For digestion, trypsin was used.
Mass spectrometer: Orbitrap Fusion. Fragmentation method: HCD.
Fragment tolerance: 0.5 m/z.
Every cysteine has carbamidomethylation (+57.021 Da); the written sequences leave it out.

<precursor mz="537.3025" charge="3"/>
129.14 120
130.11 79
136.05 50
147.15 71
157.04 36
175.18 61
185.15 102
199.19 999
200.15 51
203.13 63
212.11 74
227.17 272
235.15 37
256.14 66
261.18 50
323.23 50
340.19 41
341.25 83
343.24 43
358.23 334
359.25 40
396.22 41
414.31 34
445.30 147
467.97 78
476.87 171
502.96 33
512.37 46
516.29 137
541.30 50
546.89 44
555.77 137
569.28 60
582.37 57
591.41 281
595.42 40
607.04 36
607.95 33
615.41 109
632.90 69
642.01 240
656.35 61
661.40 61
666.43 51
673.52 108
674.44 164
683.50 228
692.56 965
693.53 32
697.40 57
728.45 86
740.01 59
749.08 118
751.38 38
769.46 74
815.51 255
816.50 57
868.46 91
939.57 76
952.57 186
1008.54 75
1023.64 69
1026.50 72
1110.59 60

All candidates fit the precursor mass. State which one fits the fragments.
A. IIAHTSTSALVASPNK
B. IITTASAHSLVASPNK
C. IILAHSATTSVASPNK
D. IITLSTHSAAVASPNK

B. Tally of matched b and y ions: 11 for A, 19 for B, 10 for C and 12 for D.

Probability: 0.99
Peak identities: y1-H2O at 129.14 | y1 at 147.15 | a2 at 199.19 | b2 at 227.17 | y2 at 261.18 | y3-H2O at 340.19 | y3-NH3 at 341.25 | y3 at 358.23 | y3 13C at 359.25 | y4 at 445.30 | y9 2+ at 476.87 | y10 2+ at 512.37 | y5 at 516.29 | y11 2+ at 555.77 | b6-H2O at 569.28 | y12 2+ at 591.41 | y6 at 615.41 | y13 2+ at 642.01 | b14-H2O 2+ at 666.43 | y14-H2O 2+ at 683.50 | y14 2+ at 692.56 | y7 at 728.45 | y15 2+ at 749.08 | y8 at 815.51 | y8 13C at 816.50 | y9 at 952.57 | y10 at 1023.64 | y11 at 1110.59